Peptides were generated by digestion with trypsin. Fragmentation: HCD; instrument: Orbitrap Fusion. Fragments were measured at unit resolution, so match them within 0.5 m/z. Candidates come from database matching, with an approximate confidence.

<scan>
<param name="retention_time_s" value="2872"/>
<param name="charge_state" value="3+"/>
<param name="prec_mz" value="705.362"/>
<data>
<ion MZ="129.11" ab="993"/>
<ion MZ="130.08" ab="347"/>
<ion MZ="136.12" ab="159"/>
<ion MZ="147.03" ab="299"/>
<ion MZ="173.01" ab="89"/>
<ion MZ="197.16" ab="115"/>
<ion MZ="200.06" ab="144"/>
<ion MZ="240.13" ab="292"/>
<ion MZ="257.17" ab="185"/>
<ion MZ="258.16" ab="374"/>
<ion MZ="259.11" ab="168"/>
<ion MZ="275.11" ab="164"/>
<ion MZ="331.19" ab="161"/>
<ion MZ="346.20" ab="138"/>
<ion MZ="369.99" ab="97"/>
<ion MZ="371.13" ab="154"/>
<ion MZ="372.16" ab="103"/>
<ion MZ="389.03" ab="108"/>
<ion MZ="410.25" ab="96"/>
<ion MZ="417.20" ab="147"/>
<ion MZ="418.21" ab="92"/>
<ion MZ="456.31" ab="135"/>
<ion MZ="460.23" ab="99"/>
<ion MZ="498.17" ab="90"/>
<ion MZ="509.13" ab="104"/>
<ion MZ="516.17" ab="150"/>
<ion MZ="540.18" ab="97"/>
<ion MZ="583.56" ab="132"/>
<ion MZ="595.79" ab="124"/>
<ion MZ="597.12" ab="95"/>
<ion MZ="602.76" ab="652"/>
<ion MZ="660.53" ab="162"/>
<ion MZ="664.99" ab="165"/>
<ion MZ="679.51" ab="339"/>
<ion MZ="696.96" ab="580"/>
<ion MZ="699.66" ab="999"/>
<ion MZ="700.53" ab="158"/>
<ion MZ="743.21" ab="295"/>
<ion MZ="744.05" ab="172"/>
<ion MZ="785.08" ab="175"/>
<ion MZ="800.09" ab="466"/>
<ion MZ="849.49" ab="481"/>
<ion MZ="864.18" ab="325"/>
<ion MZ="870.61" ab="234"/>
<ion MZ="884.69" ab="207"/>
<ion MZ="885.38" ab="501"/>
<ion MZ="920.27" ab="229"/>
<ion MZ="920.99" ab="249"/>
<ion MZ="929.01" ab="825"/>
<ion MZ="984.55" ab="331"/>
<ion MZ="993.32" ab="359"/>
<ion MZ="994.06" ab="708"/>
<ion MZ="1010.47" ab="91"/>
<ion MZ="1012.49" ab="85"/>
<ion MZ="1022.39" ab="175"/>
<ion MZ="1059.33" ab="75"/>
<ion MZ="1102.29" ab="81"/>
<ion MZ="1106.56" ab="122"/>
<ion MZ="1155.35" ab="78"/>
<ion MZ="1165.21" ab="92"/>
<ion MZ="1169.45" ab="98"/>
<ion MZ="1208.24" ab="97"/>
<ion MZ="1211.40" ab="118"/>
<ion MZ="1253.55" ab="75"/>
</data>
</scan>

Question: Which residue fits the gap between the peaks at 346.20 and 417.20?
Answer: Taking the difference yields 71.00, in agreement with alanine (A), residue mass 71.04.

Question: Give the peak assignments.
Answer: [(129.11, "y1-H2O"), (147.03, "y1"), (240.13, "b2-H2O"), (257.17, "y2-H2O"), (258.16, "b2"), (275.11, "y2"), (346.20, "y3"), (417.20, "y4"), (516.17, "b4 or y9(2+)"), (679.51, "y13(2+)"), (699.66, "prec-H2O(3+)"), (743.21, "y14(2+)"), (785.08, "b14(2+)"), (800.09, "y15(2+)"), (849.49, "b15(2+)"), (864.18, "y16(2+)"), (885.38, "b16(2+)"), (929.01, "y17(2+)"), (984.55, "b18(2+)"), (993.32, "y18(2+)"), (1012.49, "b9")]

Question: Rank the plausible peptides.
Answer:
- KEEELQAALARAEEEAAQK | 99%

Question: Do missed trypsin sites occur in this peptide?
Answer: 2 in total, after K1 and R11.